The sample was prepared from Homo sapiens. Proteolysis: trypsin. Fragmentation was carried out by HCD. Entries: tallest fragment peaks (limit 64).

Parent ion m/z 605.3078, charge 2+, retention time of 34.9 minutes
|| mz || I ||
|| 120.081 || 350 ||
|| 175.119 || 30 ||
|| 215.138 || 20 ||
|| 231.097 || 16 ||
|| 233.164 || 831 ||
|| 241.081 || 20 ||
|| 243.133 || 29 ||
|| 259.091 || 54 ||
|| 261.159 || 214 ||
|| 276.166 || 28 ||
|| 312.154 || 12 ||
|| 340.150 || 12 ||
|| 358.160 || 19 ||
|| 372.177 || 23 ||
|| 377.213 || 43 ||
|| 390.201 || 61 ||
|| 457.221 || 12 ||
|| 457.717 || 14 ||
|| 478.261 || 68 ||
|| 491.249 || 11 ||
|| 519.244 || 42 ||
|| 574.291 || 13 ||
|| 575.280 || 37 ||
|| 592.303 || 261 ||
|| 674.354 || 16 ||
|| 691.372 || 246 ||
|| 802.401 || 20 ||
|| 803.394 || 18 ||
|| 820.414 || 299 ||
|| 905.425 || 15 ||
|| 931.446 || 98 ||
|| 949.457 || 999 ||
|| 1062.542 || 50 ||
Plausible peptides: {"FIQ(deam)EVNTTTR": "confident"}
Modified residues: deamidation on Q3 | Molecular formula: C52H84N14O19 | Monoisotopic mass: 1208.6037 Da | Mass error: -2.2 ppm | Explained intensity: 98% | Protein: Fibronectin type III domain-containing protein 5 (FNDC5, Q8NAU1) | Position in protein: 127-136 | Organism: Homo sapiens | Observed mass: 1208.601 Da | Stretches of unproven order: none
What each peak is: y8 = 949.457, a2 = 233.164, F immonium = 120.081, y7 = 820.414, y5 = 592.303, y6 = 691.372, b2 = 261.159, y8-H2O = 931.446, y4 = 478.261, b3 = 390.201, Q(deam)E internal = 259.091, y9 = 1062.542, y3 = 377.213, b4 = 519.244, y5-NH3 = 575.280, y1 = 175.119, IQ(deam) internal = 243.133, y2 = 276.166, IQ(deam)E internal = 372.177, y7-H2O = 802.401, IQ(deam)-CO internal = 215.138, Q(deam)E-H2O internal = 241.081, Q(deam)EV internal = 358.160, y7-NH3 = 803.394, Q(deam)E-CO internal = 231.097, y5-H2O = 574.291, Q(deam)EV-H2O internal = 340.150, a4 = 491.249